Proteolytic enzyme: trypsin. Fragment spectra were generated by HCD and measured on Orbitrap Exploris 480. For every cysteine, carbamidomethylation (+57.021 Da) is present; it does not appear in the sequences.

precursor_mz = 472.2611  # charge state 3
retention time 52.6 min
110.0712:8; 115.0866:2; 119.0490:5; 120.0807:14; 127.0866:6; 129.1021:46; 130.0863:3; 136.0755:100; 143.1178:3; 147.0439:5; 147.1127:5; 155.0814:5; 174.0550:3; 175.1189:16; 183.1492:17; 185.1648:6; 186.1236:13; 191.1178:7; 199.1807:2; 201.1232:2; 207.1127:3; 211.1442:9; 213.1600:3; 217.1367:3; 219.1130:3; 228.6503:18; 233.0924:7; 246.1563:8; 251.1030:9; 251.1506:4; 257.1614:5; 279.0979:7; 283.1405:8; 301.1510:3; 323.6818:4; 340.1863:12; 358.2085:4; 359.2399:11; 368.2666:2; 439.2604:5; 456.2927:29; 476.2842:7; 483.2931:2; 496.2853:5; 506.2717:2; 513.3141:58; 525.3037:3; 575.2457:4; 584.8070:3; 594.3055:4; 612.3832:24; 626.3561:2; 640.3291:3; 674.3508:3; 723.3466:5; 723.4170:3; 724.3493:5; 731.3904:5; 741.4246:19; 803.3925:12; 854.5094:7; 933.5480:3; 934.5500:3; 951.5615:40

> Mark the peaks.
y(1)+ 175.1189
y(2)+ 246.1563
y(3)+ 359.2399
y(4)+ 456.2927
y(4)++ 228.6503
y(5)+ 513.3141
y(5)++ 257.1614
y(6)+ 612.3832
y(7)+ 741.4246
y(8)+ 854.5094
y(9)+ 951.5615
y(9)++ 476.2842
y(12)++ 626.3561
b(2)+ 279.0979
b(6)+ 674.3508
b(7)+ 803.3925
y(5)-NH3+ 496.2853
y(7)-H2O+ 723.4170
y(9)-H2O+ 933.5480
a(2)+ 251.1030
int GP-CO 127.0866
int GP 155.0814
int PI-CO 183.1492
int GK 186.1236
int PI 211.1442
int DGK 301.1510
int PIE 340.1863
Imm-Y 136.0755
y(9)-H2O+ isotope 934.5500

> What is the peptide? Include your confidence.
YDGKPIEVGPLAR (confidence 99%)

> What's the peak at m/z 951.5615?
That's y(9)+ at m/z 951.5615, in other words the last 9 residues (PIEVGPLAR), charge 1+.

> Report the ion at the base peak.
m/z: 136.0755 | Ion: Imm-Y | Description: the immonium ion of tyrosine